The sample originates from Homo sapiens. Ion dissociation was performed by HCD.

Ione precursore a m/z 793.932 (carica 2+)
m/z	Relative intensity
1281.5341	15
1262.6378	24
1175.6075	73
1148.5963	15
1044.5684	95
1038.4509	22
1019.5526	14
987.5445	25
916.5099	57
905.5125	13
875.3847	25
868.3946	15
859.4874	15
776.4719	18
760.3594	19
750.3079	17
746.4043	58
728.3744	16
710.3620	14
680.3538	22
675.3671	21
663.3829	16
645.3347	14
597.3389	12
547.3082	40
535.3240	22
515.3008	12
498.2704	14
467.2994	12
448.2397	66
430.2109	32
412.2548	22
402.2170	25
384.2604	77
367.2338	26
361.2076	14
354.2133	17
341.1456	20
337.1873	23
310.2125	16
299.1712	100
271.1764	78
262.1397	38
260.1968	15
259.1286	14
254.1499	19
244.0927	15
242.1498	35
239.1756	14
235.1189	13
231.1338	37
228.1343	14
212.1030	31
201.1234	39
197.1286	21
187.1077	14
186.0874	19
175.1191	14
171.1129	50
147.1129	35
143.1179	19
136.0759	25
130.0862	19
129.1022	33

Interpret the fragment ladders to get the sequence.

Precursor m/z 793.932, charge 2+, neutral mass 1585.849 Da.

y series | from C-terminus | start H2O + H+ (19.018):
y1 147.1129: +128.0951 = K
y2 262.1397: +115.0268 = D
y3 361.2076: +99.0679 = V
y4 448.2397: +87.0321 = S
y5 547.3082: +99.0685 = V
y6 675.3671: +128.0589 = Q
y7 746.4043: +71.0372 = A
y8 859.4874: +113.0831 = L/I
y9 916.5099: +57.0225 = G
y10 987.5445: +71.0346 = A
y11 1044.5684: +57.0239 = G
y12 1175.6075: +131.0391 = M
Gap between the last y ion and the whole peptide (MH+): 411.25 = a gap that this step does not resolve

Series: b; read from: N-terminus; start: a proton (1.007):
b2 171.1129: +170.1056 = perhaps A + V, or G + L/I (order unknown)
b3 242.1498: +71.0369 = A
b4 299.1712: +57.0214 = G
b5 412.2548: +113.0836 = L/I
b(n) 728.3744: +316.1196 = perhaps C(+57.02) + R (order unknown)

Together the steps give {170.1056}AGLMGAGLAQVSVDK, with each open stretch written as its mass. L stands for leucine or isoleucine, which have the same mass.

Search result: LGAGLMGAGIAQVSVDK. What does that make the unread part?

170.1056 Da is LG, whose residues add up to 170.106.
Total: 1585.850 Da calculated, 1585.849 Da from the precursor.

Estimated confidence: confident, 99%
Ion assignments: 147.1129 -> y1, 262.1397 -> y2, 361.2076 -> y3, 448.2397 -> y4, 547.3082 -> y5, 675.3671 -> y6, 746.4043 -> y7, 859.4874 -> y8, 916.5099 -> y9, 987.5445 -> y10, 1044.5684 -> y11, 1175.6075 -> y12, 171.1129 -> b2, 242.1498 -> b3, 299.1712 -> b4, 412.2548 -> b5, 728.3744 -> b9, 129.1022 -> y1-H2O, 130.0862 -> y1-NH3, 710.3620 -> b9-H2O, 143.1179 -> a2, 271.1764 -> a4, 384.2604 -> a5, 186.0874 -> internal-GAG, 187.1077 -> internal-VS, 228.1343 -> internal-QV